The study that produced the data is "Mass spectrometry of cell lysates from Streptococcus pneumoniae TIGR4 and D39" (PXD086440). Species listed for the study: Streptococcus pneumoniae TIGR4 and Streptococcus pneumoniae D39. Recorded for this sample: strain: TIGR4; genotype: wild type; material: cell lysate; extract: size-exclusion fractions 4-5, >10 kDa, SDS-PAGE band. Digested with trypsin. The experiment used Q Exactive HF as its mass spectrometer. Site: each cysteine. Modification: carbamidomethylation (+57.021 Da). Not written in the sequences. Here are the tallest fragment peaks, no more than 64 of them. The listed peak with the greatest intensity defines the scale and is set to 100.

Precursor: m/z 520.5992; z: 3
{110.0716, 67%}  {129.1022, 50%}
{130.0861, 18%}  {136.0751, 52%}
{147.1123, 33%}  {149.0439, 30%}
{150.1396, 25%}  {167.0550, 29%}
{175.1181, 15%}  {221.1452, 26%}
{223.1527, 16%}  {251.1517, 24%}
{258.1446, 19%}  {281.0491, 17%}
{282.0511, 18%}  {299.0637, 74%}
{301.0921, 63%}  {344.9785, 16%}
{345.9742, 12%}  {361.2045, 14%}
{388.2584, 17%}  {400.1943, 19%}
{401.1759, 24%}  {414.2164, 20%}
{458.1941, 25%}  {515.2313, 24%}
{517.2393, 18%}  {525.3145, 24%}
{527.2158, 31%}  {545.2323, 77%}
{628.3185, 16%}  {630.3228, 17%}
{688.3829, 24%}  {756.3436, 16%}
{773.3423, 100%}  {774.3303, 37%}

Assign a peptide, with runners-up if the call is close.
REDGSLDVYHIQK
Chance of being right: 0.99

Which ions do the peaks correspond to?
mz,ion
147.1123,y1 +K
388.2584,y3 +IQ
525.3145,y4 +H
688.3829,y5 +Y
401.1759,b3 +RED
458.1941,b4 +G
545.2323,b5 +S
773.3423,b7 +LD
129.1022,y1-H2O
130.0861,y1-NH3
258.1446,y2-NH3
527.2158,b5-H2O
517.2393,a5
251.1517,internal HI
414.2164,internal YHI
110.0716,imm. H
136.0751,imm. Y

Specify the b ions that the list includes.
b3, b4, b5 and b7.

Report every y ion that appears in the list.
y1, y3, y4 and y5.

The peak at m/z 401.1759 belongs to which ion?
What appears at m/z 401.1759 is b3, namely the first 3 residues (RED), charge 1+.